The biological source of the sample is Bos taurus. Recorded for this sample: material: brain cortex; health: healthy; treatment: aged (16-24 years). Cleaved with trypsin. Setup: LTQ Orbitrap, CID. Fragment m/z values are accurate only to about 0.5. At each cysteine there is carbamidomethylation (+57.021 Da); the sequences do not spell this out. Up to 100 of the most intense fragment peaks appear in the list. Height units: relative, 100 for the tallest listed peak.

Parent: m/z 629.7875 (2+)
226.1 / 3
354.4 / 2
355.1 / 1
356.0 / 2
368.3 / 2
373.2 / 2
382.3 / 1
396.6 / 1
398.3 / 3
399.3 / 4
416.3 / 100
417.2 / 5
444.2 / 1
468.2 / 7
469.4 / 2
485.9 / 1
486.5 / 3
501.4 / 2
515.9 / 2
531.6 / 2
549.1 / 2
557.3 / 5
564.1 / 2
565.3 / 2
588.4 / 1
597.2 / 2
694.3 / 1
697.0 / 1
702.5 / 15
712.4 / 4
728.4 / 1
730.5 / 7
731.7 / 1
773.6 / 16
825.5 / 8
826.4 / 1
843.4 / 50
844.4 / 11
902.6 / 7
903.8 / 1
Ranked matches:
* (+42.01)-ADKEAGGGDPGSR (prob. 0.99)
PTMs: acetylation on the N-terminus; Formula: C49H79N17O22; Mass error: +1.5 ppm; Share of listed intensity explained: 82%; Cleavages seen: 4 of 12; Protein match: Heat shock 70 kDa protein 12A (HSPA12A, A0A3Q1M166); Position in protein: 2-14
Peak annotations: {"y4": 416.3, "y8": 702.5, "y9": 773.6, "y10": 902.6, "b4": 486.5, "b5": 557.3, "b9": 843.4, "y4-H2O": 398.3, "y4-NH3": 399.3, "b4-H2O": 468.2, "b9-H2O": 825.5, "y4+i": 417.2, "b9+i": 844.4, "y10+i": 903.8}